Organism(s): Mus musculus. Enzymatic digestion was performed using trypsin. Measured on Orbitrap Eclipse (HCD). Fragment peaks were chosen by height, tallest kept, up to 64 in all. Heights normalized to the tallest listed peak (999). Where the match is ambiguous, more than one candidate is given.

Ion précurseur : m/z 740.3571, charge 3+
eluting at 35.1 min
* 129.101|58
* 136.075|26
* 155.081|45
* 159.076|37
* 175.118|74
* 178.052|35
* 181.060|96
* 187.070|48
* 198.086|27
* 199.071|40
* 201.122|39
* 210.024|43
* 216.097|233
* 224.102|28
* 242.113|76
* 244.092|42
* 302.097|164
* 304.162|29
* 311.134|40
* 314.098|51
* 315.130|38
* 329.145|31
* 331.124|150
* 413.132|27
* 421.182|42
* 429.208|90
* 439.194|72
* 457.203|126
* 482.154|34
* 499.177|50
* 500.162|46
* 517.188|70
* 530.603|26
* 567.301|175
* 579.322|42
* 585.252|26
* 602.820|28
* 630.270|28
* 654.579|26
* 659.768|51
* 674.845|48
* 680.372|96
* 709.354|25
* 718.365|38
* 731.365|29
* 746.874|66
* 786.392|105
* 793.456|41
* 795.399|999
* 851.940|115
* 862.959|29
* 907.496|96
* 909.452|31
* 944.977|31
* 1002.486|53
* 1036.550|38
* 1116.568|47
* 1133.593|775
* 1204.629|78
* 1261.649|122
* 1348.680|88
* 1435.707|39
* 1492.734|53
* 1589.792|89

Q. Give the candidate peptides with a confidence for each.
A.
1. SQDADLPGSSGAPENLTFKER - near certain

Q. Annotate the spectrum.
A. y1 +R at 175.118, y2 +E at 304.162, y4 +FK at 579.322, y5 +T at 680.372, y6 +L at 793.456, y7 +N at 907.496, y8 +E at 1036.550, y9 +P at 1133.593, y9^2+ at 567.301, y10 +A at 1204.629, y10^2+ at 602.820, y11 +G at 1261.649, y12 +S at 1348.680, y12^2+ at 674.845, y13 +S at 1435.707, y13^2+ at 718.365, y14 +G at 1492.734, y14^2+ at 746.874, y15 +P at 1589.792, y15^2+ at 795.399, y16^2+ +L at 851.940, y17^2+ +D at 909.452, y18^2+ +A at 944.977, y19^2+ +D at 1002.486, b2 +SQ at 216.097, b3 +D at 331.124, b5 +AD at 517.188, b6 +L at 630.270, y9-NH3 at 1116.568, y13-H2O^2+ at 709.354, y15-H2O^2+ at 786.392, b2-H2O at 198.086, b2-NH3 at 199.071, b3-NH3 at 314.098, b5-H2O at 499.177, b5-NH3 at 500.162, internal PG at 155.081, internal DA-CO at 159.076, internal DA at 187.070, internal PGS-H2O at 224.102, internal PGS at 242.113, internal QD at 244.092, internal DAD at 302.097, internal QDA at 315.130, internal PGSS at 329.145, internal PGSSGA at 457.203

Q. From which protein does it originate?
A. Afadin (Afdn, Q9QZQ1), residues 1770 to 1790.

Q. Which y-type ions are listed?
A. y1, y2, y4, y5, y6, y7, y8, y9, y10, y11, y12, y13, y14, y15, y16, y17, y18 and y19.